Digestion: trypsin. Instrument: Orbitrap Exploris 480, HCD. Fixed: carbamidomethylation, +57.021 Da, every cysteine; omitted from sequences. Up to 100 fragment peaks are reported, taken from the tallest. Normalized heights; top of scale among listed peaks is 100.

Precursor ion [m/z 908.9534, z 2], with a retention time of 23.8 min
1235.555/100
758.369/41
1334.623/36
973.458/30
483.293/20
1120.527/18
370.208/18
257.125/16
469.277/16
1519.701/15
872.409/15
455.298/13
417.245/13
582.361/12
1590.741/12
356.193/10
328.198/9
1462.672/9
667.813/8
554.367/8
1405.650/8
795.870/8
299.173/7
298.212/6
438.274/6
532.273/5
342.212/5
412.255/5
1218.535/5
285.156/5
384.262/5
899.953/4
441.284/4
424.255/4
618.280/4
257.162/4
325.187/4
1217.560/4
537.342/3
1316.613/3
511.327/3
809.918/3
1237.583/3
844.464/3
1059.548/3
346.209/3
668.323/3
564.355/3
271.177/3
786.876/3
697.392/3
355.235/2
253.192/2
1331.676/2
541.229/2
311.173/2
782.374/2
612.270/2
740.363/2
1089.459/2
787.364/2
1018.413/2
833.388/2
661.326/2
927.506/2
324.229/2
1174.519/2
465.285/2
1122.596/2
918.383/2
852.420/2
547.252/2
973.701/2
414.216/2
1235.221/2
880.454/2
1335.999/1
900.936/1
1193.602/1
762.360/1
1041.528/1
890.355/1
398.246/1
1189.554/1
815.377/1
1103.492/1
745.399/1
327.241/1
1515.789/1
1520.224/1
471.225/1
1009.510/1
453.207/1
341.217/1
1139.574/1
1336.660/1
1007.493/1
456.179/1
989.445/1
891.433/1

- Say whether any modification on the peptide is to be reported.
  Yes. Mods: deamidation on N8.

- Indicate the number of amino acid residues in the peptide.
  18 amino acid residues.

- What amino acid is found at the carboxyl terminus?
  Lysine (K).

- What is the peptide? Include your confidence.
  LLAGGAVN[Deamidated]FTNPEDAQAK [confident]

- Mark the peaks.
  1235.555: y11, 758.369: y7, 1334.623: y12, 973.458: y9, 483.293: b6, 1120.527: y10, 257.125: int AGGA, 1519.701: y15, 872.409: y8, 455.298: a6, 417.245: y4, 582.361: b7, 1590.741: y16, 328.198: y3-H2O, 1462.672: y14, 667.813: y12^2, 554.367: a7, 1405.650: y13, 795.870: y16^2, 299.173: int LAGG, 298.212: b3, 532.273: y5, 412.255: b5, 1218.535: y11-NH3, 285.156: int GGAV, 384.262: a5, 899.953: precursor-H2O^2, 618.280: y11^2, 1316.613: y12-H2O, 844.464: b9, 1059.548: b11, 346.209: y3, 564.355: b7-H2O, 697.392: b8, 355.235: b4, 541.229: int PEDAQ, 740.363: y7-H2O, 787.364: y16-NH3^2, 465.285: b6-H2O, 852.420: y17^2, 1041.528: b11-H2O, 1103.492: y10-NH3, 327.241: a4, 1139.574: b12-NH3

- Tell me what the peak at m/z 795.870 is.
  Identity of m/z 795.870: y16^2 - the last 16 residues (AGGAVNFTNPEDAQAK), charge 2+.

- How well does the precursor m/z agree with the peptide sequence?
  The mass error is -4.4 ppm, as the calculated m/z is 908.9574.